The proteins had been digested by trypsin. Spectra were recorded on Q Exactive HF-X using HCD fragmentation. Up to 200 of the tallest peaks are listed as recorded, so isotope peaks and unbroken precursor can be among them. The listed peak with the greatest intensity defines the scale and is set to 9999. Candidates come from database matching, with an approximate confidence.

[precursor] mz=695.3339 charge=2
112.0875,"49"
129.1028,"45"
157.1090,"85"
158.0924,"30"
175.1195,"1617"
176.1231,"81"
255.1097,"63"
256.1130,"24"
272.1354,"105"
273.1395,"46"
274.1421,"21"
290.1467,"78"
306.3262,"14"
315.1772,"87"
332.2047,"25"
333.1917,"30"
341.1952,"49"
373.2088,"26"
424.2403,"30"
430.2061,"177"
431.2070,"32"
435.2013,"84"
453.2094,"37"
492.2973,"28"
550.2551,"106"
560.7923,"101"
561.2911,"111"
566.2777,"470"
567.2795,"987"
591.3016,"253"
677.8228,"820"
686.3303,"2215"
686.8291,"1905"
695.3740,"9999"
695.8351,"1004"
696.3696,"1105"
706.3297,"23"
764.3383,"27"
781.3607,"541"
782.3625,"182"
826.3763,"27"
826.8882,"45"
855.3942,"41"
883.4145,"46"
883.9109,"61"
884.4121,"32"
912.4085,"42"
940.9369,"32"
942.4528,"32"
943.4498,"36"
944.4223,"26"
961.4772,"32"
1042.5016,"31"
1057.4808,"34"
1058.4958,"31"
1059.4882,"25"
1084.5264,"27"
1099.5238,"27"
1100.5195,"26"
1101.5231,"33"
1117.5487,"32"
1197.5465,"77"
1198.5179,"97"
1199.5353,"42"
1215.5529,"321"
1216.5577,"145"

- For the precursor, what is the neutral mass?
  The expression (m/z − 1.00728) × 2 evaluates to 1388.653 Da.

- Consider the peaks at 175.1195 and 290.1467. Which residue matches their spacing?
  A residue mass of 115.0269, that of aspartate (D), matches the observed gap of 115.0272.

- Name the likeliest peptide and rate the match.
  {"SARDVHDYRDR": "high"}

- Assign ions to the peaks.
  175.1195 -> y1 | 290.1467 -> y2 | 315.1772 -> b3 | 430.2061 -> b4 | 781.3607 -> b7 | 944.4223 -> b8 | 1215.5529 -> b10 | 157.1090 -> y1-H2O | 158.0924 -> y1-NH3 | 272.1354 -> y2-H2O | 591.3016 -> y4-H2O | 706.3297 -> y5-H2O | 942.4528 -> y7-H2O | 1057.4808 -> y8-H2O | 764.3383 -> b7-NH3 | 1197.5465 -> b10-H2O | 1198.5179 -> b10-NH3 | 686.3303 -> precursor-H2O++ | 435.2013 -> int(DYR) | 112.0875 -> immonium R-NH3 | 176.1231 -> y1 13C | 273.1395 -> y2-H2O 13C | 274.1421 -> y2-H2O 13C2 | 431.2070 -> b4 13C | 686.8291 -> precursor-H2O++ 13C | 782.3625 -> b7 13C | 943.4498 -> y7-H2O 13C | 1216.5577 -> b10 13C

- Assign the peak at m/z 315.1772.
  The ion at m/z 315.1772 is b3, corresponding to the first 3 residues (SAR), charge 1+.